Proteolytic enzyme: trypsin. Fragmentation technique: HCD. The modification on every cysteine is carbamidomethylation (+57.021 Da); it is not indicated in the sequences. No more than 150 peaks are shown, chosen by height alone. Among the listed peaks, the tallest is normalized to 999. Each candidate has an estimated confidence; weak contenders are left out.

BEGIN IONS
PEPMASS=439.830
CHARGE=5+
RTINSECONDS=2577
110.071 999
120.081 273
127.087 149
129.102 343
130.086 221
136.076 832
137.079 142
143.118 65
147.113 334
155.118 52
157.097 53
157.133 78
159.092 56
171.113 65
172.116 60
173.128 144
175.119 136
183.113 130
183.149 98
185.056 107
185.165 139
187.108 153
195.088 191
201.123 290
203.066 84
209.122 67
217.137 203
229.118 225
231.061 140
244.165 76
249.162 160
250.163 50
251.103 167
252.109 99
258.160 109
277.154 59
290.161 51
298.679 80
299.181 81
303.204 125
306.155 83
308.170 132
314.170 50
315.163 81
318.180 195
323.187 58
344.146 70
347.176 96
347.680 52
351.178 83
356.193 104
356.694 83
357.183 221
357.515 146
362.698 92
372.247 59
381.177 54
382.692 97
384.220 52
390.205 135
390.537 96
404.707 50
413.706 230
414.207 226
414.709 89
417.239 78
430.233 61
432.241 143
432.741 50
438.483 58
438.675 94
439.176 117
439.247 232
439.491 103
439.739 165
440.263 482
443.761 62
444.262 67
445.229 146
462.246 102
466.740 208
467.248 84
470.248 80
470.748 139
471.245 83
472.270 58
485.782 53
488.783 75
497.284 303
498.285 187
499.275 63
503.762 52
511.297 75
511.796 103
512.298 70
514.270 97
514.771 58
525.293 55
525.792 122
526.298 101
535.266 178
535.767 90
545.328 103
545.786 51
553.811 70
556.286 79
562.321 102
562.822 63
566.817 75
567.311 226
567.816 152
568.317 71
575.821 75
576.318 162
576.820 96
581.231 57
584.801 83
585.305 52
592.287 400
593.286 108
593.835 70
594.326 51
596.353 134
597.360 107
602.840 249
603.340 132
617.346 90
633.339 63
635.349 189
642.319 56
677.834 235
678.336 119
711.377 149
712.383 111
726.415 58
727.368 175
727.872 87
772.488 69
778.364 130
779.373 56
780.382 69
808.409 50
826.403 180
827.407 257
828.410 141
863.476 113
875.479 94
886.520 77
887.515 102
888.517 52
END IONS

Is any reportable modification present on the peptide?
No modification to report.

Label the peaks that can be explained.
110.07 [H immonium], 136.08 [Y immonium], 120.08 [F immonium], 677.83 [y10(2+)], 357.18 [y7(3+)], 466.74 [y6(2+)], 195.09 [b2], 535.27 [y7(2+)], 727.37 [y11(2+)], 357.52 [y7(3+) iso1], 445.23 [b4], 137.08 [Y immonium iso1], 175.12 [y1], 390.21 [y8(3+)], 308.17 [b3], 678.34 [y10(2+) iso1], 514.27 [b10(2+)], 390.54 [y8(3+) iso1], 362.70 [b7-H2O(2+)], 535.77 [y7(2+) iso1], 727.87 [y11(2+) iso1], 584.80 [y8(2+)], 306.16 [b6-H2O(2+)], 315.16 [b6(2+)], 514.77 [b10(2+) iso1], 642.32 [y9(2+)], 585.31 [y8(2+) iso1], 290.16 [b3-H2O]

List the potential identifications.
HGIHPSLVADVHQYFYRR
Estimated probability: 99%

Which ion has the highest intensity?
The signal at m/z 110.071 corresponds to H immonium, namely the immonium ion of histidine.

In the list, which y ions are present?
y1, y6, y7, y8, y9, y10 and y11.

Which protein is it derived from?
Deubiquitinating protein VCPIP1 (VCPIP1, Q96JH7, Homo sapiens), residues 425 to 442; it is shared, with other genes numbering 1.

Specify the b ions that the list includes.
b2, b3, b4, b6 and b10.